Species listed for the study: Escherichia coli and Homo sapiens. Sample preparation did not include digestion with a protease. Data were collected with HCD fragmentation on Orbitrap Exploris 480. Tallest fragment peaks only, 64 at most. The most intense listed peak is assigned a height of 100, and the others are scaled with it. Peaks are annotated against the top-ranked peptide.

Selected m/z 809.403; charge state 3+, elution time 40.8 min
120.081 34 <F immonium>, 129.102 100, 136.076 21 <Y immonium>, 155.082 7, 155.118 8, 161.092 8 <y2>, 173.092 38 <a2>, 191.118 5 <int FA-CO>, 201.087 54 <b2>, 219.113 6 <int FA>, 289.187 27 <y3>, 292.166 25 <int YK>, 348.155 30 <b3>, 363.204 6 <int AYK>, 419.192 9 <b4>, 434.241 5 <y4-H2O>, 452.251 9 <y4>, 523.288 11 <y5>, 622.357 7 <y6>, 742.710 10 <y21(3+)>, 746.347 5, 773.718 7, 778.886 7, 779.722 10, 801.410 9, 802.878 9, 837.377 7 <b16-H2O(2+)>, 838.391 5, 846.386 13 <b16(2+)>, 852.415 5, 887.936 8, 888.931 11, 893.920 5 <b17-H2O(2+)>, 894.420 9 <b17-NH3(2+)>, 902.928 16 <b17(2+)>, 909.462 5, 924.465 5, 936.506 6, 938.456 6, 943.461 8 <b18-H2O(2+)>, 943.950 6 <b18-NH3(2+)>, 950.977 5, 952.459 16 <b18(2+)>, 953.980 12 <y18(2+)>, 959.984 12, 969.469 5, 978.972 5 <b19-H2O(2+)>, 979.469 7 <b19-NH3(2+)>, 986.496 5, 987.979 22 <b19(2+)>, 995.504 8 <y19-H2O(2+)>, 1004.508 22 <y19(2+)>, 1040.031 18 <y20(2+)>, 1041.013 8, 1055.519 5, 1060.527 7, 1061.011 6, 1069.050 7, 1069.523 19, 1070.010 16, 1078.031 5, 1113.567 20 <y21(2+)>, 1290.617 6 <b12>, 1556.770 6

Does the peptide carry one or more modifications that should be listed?
No modifications to list.

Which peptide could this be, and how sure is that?
AEFATGNDRKEAAENSLVAYKAA
Match confidence: 99%